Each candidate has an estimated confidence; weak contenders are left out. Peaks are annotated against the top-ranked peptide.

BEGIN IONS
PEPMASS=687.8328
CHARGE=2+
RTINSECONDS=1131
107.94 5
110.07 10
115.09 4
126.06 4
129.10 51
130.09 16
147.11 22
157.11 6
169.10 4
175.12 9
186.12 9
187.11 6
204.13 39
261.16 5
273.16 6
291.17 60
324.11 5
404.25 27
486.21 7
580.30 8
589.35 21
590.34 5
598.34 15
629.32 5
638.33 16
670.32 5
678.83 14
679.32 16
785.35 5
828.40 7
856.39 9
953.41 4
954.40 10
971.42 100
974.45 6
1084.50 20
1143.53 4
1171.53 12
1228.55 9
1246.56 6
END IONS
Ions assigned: y1 at 147.11 | y2 at 204.13 | y3 at 291.17 | y4 at 404.25 | b7 at 785.35 | b8 at 856.39 | b9 at 971.42 | b9++ at 486.21 | b10 at 1084.50 | b11 at 1171.53 | b12 at 1228.55 | y1-H2O at 129.10 | y1-NH3 at 130.09 | y2-H2O at 186.12 | y2-NH3 at 187.11 | y3-H2O at 273.16 | b9-H2O at 953.41 | b9-NH3 at 954.40 | a8 at 828.40 | a11 at 1143.53 | precursor-H2O++ at 678.83 | precursor-NH3++ at 679.32
Plausible peptides:
  RPNENSSADISGK (firm)
Chemical formula: C54H91N19O23 | Intensity explained: 76% | Bond coverage: 6 of 12 | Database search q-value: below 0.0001 | Protein's organism: Homo sapiens | Neutral mass: 1373.651 Da

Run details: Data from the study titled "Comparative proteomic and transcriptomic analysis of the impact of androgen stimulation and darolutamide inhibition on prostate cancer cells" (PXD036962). Material from Homo sapiens was analysed. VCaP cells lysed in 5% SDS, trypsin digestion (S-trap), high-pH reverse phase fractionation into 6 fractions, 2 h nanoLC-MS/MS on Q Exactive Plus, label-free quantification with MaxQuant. Proteolysis was carried out with trypsin. MS/MS on Q Exactive Plus, fragmentation by HCD.